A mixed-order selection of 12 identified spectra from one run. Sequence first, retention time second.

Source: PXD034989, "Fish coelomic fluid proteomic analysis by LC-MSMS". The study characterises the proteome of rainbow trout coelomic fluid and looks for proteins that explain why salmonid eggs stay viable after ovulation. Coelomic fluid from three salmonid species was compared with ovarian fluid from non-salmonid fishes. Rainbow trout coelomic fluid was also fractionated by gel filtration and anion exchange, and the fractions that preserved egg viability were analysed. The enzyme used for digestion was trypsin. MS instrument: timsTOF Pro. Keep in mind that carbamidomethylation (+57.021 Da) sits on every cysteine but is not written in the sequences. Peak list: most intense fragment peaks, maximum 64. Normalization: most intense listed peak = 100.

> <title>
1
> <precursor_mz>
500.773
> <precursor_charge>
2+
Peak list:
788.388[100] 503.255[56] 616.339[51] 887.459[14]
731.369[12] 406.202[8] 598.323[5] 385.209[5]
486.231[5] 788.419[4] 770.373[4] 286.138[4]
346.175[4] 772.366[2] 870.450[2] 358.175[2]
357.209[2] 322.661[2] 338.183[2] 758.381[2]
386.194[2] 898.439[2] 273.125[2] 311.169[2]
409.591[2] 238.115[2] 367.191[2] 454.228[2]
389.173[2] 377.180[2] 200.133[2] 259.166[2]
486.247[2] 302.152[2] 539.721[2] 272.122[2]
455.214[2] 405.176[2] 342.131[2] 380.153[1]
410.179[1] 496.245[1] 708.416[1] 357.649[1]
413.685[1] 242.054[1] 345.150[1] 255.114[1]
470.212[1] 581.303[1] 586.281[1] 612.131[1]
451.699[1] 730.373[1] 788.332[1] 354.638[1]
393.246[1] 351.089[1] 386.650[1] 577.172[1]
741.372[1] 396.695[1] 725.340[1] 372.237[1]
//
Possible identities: {"LVGDLPSSGR": 0.99}
Peak assignments:
- internal VGD, 272.122
- internal GDL, 286.138
- y3-NH3, 302.152
- b4-H2O, 367.191
- b4, 385.209
- y4-NH3, 389.173
- y4, 406.202
- y5-NH3, 486.231
- y5, 503.255
- y6-H2O, 598.323
- y6, 616.339
- y7, 731.369
- y8-H2O, 770.373
- y8, 788.388
- y9, 887.459
RT (min): 26.9

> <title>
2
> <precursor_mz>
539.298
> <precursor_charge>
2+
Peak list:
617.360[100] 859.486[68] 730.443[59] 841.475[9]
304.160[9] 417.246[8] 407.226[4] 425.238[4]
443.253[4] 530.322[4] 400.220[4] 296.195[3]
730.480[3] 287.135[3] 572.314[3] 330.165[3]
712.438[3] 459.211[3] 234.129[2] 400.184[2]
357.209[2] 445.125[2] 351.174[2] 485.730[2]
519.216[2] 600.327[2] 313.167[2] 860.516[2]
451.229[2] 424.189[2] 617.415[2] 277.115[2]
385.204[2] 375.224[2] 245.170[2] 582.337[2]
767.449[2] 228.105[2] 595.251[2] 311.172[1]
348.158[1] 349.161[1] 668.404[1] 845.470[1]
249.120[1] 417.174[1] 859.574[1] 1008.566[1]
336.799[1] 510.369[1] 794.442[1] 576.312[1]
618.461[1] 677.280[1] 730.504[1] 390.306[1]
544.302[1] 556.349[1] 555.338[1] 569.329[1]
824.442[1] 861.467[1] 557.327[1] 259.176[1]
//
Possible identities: {"AFEISILER": 0.99}
Peak assignments:
- internal FE, 277.115
- y2-NH3, 287.135
- y2, 304.160
- internal EIS, 330.165
- b3, 348.158
- y6-NH3(2+), 357.209
- y3-NH3, 400.220
- y3, 417.246
- y4, 530.322
- y5-NH3, 600.327
- y5, 617.360
- y6-H2O, 712.438
- y6, 730.443
- y7-H2O, 841.475
- y7, 859.486
RT (min): 68.8

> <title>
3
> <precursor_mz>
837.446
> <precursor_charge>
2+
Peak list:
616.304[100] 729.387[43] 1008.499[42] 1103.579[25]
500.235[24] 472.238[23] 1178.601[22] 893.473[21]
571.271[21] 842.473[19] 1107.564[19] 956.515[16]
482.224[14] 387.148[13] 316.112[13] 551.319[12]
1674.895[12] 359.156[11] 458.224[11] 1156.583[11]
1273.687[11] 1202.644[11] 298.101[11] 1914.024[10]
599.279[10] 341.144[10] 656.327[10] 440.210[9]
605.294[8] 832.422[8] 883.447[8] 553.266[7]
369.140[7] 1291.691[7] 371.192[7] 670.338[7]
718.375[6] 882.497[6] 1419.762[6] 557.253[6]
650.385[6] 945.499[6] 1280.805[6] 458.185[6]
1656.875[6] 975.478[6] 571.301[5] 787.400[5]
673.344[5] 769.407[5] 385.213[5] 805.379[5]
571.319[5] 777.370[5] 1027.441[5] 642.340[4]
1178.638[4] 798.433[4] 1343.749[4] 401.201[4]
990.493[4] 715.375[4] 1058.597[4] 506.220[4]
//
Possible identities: {"LSAEAVFNLLPEQSR": 0.99}
Peak assignments:
- internal SAEA, 359.156
- internal AEAV, 371.192
- b4, 401.201
- b5, 472.238
- b6, 571.301
- y5-NH3, 599.279
- y5, 616.304
- b7, 718.375
- y6, 729.387
- b8, 832.422
- y7, 842.473
- b9, 945.499
- y8, 956.515
- b10, 1058.597
- y9, 1103.579
- y10, 1202.644
- y11, 1273.687
RT (min): 81.9

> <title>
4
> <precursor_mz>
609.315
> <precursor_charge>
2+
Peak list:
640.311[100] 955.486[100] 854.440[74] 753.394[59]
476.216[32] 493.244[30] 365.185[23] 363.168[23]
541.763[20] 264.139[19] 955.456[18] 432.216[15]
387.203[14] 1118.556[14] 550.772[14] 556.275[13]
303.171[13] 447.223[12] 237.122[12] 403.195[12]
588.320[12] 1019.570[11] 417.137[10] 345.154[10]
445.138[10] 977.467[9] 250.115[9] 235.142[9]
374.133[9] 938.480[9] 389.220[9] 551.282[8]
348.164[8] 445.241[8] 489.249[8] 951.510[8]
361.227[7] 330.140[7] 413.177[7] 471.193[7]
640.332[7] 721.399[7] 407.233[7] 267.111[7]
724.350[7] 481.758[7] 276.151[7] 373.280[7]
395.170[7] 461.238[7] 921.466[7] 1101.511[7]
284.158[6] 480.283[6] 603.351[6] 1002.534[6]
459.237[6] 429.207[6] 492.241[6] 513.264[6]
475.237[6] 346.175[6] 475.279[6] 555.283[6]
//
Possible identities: {"VYTTIFQSMK": 0.99}
Peak assignments:
- a2, 235.142
- internal FQS-H2O, 345.154
- b3-H2O, 346.175
- internal FQS, 363.168
- y3, 365.185
- internal IFQ, 389.220
- b4-H2O, 447.223
- y4-H2O, 475.237
- y4-NH3, 476.216
- y4, 493.244
- y9-H2O(2+), 550.772
- y5, 640.311
- y6, 753.394
- y7, 854.440
- y8, 955.486
- y9, 1118.556
RT (min): 56.3

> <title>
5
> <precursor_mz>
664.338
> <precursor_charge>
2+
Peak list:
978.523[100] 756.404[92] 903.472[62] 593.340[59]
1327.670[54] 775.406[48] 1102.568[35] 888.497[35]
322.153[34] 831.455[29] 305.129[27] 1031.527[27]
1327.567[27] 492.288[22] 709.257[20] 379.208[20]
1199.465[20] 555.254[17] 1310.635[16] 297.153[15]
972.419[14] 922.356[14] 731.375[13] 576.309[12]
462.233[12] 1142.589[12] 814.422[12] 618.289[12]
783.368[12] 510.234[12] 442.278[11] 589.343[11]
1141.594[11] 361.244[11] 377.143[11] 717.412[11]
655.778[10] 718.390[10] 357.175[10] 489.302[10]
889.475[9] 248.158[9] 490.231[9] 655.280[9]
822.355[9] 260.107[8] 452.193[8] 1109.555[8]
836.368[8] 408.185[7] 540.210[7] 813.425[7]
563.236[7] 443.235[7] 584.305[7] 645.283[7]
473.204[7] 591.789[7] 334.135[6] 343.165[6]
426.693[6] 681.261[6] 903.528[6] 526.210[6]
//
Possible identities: {"WYFNDIQITK": 0.99}
Peak assignments:
- y2, 248.158
- a2, 322.153
- internal DIQ, 357.175
- y3, 361.244
- internal FND, 377.143
- y4, 489.302
- internal FNDI, 490.231
- internal YFND, 540.210
- b5-NH3, 709.257
- y6, 717.412
- y7-NH3, 814.422
- y7, 831.455
- y8, 978.523
- y9, 1141.594
- y9+i, 1142.589
- precursor, 1327.670
RT (min): 71.2

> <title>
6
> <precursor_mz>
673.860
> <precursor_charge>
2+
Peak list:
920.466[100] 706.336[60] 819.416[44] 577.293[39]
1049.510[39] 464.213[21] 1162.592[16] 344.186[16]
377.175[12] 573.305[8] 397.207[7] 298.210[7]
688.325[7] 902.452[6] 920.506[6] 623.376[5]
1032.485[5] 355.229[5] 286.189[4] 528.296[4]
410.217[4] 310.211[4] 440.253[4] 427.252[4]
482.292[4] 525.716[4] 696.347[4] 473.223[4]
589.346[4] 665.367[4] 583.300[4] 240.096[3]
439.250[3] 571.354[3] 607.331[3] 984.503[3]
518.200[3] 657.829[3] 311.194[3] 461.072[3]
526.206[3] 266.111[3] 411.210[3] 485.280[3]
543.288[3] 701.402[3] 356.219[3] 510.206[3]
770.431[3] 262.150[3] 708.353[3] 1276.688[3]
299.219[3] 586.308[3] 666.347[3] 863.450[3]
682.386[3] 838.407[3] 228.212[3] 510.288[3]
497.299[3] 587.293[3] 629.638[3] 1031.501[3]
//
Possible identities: {"ALLETLELSDSR": 0.99}
Peak assignments:
- y2, 262.150
- b3, 298.210
- internal LLE, 356.219
- y3, 377.175
- y7(2+), 410.217
- b4, 427.252
- y4, 464.213
- internal ETLE, 473.223
- b5-H2O, 510.288
- b5, 528.296
- y5, 577.293
- b6-H2O, 623.376
- y6-H2O, 688.325
- y6, 706.336
- b7, 770.431
- y7, 819.416
- y8-H2O, 902.452
- y8, 920.466
- y9-H2O, 1031.501
- y9-NH3, 1032.485
- y9, 1049.510
- y10, 1162.592
RT (min): 65.4

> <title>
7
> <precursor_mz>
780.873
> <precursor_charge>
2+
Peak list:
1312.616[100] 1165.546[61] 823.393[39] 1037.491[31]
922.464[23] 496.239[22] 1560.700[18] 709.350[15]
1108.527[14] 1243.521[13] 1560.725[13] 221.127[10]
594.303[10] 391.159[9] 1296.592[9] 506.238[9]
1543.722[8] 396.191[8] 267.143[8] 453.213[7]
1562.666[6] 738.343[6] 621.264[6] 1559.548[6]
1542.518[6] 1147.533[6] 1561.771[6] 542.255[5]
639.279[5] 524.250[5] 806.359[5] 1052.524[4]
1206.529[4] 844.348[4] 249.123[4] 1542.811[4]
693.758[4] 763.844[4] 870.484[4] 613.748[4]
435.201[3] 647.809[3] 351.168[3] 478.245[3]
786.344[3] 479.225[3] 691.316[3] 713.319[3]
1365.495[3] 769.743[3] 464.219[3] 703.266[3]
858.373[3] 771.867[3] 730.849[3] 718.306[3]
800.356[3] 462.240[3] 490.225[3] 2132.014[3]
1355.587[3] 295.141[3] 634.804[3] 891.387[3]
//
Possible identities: {"TFFGADVNNVDFSK": 0.99}
Peak assignments:
- a2, 221.127
- b2, 249.123
- internal FF, 295.141
- internal FGAD, 391.159
- b3, 396.191
- b4-H2O, 435.201
- b4, 453.213
- y4, 496.239
- b5-H2O, 506.238
- b5, 524.250
- b6-H2O, 621.264
- b6, 639.279
- y12-H2O(2+), 647.809
- y6, 709.350
- b7, 738.343
- precursor-H2O(2+), 771.867
- y7, 823.393
- y8, 922.464
- y9, 1037.491
- y10, 1108.527
- y11-H2O, 1147.533
- y11, 1165.546
- y12, 1312.616
- precursor, 1560.725
RT (min): 66.7

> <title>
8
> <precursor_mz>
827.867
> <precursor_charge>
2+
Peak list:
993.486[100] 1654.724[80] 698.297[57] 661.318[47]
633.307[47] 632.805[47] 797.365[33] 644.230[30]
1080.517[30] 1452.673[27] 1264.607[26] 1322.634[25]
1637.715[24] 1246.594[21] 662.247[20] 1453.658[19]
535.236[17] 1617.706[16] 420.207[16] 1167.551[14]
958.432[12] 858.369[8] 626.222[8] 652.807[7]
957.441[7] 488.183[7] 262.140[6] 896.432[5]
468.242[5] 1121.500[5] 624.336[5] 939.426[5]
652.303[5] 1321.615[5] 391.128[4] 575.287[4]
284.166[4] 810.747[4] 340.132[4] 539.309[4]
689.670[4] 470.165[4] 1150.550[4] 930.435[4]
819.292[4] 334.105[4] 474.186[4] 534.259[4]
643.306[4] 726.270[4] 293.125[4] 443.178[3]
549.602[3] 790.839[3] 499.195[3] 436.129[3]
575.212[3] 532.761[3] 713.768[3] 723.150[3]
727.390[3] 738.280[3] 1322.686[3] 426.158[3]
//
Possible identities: {"SDMGPSSPVVYDTGDK": 0.99}
Peak assignments:
- y2, 262.140
- b3, 334.105
- b4, 391.128
- y4, 420.207
- internal PSSPV, 468.242
- b5-H2O, 470.165
- b5, 488.183
- y5, 535.236
- b6, 575.212
- y12(2+), 632.805
- y12(2+)+i, 633.307
- b7-H2O, 644.230
- y13-H2O(2+), 652.303
- y13-NH3(2+), 652.807
- y13(2+), 661.318
- b7, 662.247
- y6, 698.297
- y7, 797.365
- b9, 858.369
- y8, 896.432
- b10-H2O, 939.426
- b10, 957.441
- y9, 993.486
- y10, 1080.517
- y11, 1167.551
- y12-H2O, 1246.594
- y12, 1264.607
- y13, 1321.615
- y14, 1452.673
- precursor, 1654.724
RT (min): 40.3

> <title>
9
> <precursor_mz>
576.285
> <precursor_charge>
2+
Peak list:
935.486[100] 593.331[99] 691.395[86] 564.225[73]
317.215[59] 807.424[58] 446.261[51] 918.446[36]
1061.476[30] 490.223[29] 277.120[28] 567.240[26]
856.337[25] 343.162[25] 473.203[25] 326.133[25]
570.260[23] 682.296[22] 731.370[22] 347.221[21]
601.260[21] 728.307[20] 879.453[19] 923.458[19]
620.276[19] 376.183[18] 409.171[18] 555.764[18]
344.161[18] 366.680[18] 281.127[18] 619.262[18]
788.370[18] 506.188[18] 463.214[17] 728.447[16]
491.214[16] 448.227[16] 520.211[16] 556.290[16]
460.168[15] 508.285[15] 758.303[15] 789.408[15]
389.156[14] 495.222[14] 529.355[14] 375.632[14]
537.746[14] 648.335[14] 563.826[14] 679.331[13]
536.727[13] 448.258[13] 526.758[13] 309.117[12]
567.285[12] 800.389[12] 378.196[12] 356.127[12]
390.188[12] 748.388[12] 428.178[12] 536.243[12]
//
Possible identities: {"SEQDVFEVAK": 0.99}
Peak assignments:
- y3, 317.215
- internal QDV, 343.162
- y4, 446.261
- b4, 460.168
- internal DVFE, 491.214
- precursor-H2O(2+), 567.285
- y5, 593.331
- y7-H2O, 789.408
- y7, 807.424
- y8, 935.486
RT (min): 37.6

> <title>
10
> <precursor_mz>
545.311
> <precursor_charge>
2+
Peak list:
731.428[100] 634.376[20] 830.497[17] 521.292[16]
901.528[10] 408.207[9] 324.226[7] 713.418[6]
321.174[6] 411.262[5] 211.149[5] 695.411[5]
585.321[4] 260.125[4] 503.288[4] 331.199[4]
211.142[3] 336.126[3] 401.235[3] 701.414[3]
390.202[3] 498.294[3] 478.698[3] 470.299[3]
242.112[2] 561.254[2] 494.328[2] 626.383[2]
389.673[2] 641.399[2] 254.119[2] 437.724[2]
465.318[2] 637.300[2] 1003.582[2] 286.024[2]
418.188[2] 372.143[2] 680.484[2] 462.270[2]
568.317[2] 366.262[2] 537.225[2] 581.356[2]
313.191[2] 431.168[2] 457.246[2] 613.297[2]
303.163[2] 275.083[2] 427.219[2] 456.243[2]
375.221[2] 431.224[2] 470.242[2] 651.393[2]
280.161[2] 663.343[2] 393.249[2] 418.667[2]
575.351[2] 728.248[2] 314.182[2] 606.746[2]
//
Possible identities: {"STAVPLLSSSK": 0.99}
Peak assignments:
- internal PL, 211.142
- b3-H2O, 242.112
- b3, 260.125
- y3-H2O, 303.163
- y3, 321.174
- internal PLL, 324.226
- y4-H2O, 390.202
- internal LLSS, 401.235
- y4, 408.207
- internal PLLS, 411.262
- b5, 456.243
- internal PLLSS, 498.294
- y5-H2O, 503.288
- y5, 521.292
- internal PLLSSS, 585.321
- y6, 634.376
- y7-H2O, 713.418
- y7, 731.428
- y8, 830.497
- y9, 901.528
RT (min): 38.7

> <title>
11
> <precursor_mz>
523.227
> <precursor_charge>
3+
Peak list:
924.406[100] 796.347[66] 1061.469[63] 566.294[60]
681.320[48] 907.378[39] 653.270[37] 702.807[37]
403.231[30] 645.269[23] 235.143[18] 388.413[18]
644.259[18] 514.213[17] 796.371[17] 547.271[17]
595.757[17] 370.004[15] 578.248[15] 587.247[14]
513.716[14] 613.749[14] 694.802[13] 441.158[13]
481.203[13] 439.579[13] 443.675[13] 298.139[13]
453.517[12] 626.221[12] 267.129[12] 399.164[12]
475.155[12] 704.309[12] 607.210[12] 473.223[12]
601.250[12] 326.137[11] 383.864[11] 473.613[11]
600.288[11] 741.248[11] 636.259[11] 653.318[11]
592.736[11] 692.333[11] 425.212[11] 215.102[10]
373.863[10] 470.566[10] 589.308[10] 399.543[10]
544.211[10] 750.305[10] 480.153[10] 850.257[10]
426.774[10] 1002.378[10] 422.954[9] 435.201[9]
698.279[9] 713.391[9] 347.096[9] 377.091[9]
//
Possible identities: {"YVDEHQDDYVER": 0.99}
Peak assignments:
- internal VD, 215.102
- a2, 235.143
- y3, 403.231
- internal VDEH, 481.203
- y4, 566.294
- y9-NH3(2+), 587.247
- y9(2+), 595.757
- y10(2+), 653.270
- y5, 681.320
- y11(2+), 702.807
- y6, 796.347
- y7-NH3, 907.378
- y7, 924.406
- b8, 1002.378
- y8, 1061.469
RT (min): 19.6

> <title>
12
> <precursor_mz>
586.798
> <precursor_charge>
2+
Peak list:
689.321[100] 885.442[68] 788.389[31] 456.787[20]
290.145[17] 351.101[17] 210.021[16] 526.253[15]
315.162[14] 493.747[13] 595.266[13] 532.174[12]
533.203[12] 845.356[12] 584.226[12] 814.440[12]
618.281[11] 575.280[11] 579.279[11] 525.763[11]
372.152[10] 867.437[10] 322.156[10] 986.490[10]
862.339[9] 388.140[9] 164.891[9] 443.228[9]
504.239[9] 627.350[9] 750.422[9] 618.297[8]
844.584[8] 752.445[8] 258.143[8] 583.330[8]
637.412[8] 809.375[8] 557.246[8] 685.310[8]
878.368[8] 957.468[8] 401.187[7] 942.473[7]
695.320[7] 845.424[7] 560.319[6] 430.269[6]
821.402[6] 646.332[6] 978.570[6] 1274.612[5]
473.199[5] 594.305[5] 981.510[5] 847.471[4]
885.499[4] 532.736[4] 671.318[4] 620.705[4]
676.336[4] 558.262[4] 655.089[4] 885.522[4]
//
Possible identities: {"SVTPVANVDDR": 0.99}
Peak assignments:
- y2, 290.145
- y8(2+), 443.228
- y9(2+), 493.747
- y4, 504.239
- y5, 618.281
- y6, 689.321
- b8-H2O, 750.422
- y7, 788.389
- y8-H2O, 867.437
- y8, 885.442
- y9, 986.490
RT (min): 24.4